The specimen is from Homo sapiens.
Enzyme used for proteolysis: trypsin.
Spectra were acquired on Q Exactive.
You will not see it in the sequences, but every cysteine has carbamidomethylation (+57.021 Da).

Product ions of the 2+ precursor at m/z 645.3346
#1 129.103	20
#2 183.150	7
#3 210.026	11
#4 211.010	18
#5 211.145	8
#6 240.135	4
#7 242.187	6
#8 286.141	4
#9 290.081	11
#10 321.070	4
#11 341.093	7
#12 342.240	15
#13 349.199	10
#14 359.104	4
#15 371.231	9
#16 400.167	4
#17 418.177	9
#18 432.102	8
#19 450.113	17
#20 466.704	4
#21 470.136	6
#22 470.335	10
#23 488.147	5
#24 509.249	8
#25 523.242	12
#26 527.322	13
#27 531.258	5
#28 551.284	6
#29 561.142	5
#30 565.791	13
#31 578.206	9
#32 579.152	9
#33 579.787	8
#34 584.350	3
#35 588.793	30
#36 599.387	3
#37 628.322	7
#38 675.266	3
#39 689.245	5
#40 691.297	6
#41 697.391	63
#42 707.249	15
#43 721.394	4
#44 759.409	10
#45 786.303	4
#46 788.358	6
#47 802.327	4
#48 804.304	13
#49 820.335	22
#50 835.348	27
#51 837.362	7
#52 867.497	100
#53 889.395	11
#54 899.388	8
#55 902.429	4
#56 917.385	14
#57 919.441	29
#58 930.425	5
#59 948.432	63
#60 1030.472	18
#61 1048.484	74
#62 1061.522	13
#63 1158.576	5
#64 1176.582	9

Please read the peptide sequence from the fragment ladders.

The precursor at m/z 645.3346 with charge 2+ has a neutral mass of 1288.655 Da.

Starting from water plus a proton (19.018), the y series reads from the C-terminus:
y(n) 342.240: +323.222 = an unread stretch
y(n) 470.335: +128.095 = K
y(n) 759.409: +289.074 = a gap (could be C(+57.02) + E, in either order)
y(n) 919.441: +160.032 = C(+57.02)
y(n) 1048.484: +129.043 = E
y(n) 1176.582: +128.098 = K
Remainder from the last y ion to MH+: 113.08 = L/I

b series, N-terminal residue first, counted from a proton (1.007):
b2 242.187: +241.180 = a gap (could be K + L/I, in either order)
b3 371.231: +129.044 = E
b4 531.258: +160.027 = C(+57.02)
b5 691.297: +160.039 = C(+57.02)
b6 820.335: +129.038 = E
b7 948.432: +128.097 = K
b9 1158.576: +210.144 = a gap (could be L/I + P, in either order)
Last b -> MH+ - H2O (whole peptide): 113.08 = L/I

Sequence with mass gaps: LKECCEK{210.144}L. L stands for leucine or isoleucine, which have the same mass.

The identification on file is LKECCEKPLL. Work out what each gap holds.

The gap of 210.144 is PL, calculated 210.137.
Total: 1288.652 Da calculated, 1288.655 Da from the precursor.

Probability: 99%
Annotation:
342.240 y3
470.335 y4
759.409 y6
919.441 y7
1048.484 y8
1176.582 y9
588.793 y9++
242.187 b2
371.231 b3
531.258 b4
691.297 b5
820.335 b6
948.432 b7
523.242 b8++
1158.576 b9
579.787 b9++
1030.472 y8-H2O
802.327 b6-H2O
930.425 b7-H2O
400.167 internal-KEC-H2O
418.177 internal-KEC
432.102 internal-ECC-H2O
450.113 internal-ECC
578.206 internal-KECC
579.152 internal-ECCE